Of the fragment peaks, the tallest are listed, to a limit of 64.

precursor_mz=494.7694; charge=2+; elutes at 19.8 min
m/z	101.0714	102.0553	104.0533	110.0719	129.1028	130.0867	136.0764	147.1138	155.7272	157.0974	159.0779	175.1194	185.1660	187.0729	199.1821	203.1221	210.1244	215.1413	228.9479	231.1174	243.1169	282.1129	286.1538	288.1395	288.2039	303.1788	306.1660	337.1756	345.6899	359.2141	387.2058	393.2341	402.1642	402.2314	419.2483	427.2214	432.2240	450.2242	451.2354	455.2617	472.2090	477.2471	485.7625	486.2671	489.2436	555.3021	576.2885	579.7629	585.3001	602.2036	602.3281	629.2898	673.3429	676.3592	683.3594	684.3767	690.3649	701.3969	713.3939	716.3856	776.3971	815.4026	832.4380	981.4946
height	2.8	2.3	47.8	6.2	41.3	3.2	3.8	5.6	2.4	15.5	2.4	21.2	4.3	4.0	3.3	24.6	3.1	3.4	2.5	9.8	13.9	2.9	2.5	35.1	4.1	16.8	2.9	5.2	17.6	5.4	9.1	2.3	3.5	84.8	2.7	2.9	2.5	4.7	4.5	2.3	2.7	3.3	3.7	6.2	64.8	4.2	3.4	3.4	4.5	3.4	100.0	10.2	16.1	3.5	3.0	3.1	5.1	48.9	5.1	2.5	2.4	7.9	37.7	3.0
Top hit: GVMVLGEQR
Conf.: near certain, 99%
Other contenders: none
Mods: none
Monoisotopic mass: 987.5172 Da
Mass error: +7.2 ppm
Cleavages seen: 7 of 8
Observed mass: 987.524 Da
Peak assignments:
y5 602.3281
y4 489.2436
y6 701.3969
imm(M) 104.0533
a2 129.1028
y7 832.4380
b3 288.1395
VM-CO internal 203.1221
y1 175.1194
y2 303.1788
b2 157.0974
VM internal 231.1174
b4 387.2058
a4 359.2141
y5-NH3 585.3001
GE internal 187.0729
precursor-H2O++ 485.7625
y6-NH3 684.3767
imm(Q) 101.0714
y2-NH3 286.1538
y3 432.2240
GE-CO internal 159.0779
imm(E) 102.0553

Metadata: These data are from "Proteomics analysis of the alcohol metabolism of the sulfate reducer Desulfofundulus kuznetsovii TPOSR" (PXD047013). The sample material stems from Desulfofundulus sp. TPOSR. The sample: strain: TPOSR (DSM 110707); genome: GCF_011393055.1; material: cells; treatment: lactate (20 mM) as electron donor; time: mid-exponential phase. Enzyme used for proteolysis: trypsin. Instrument and fragmentation method: Orbitrap Exploris 480, HCD.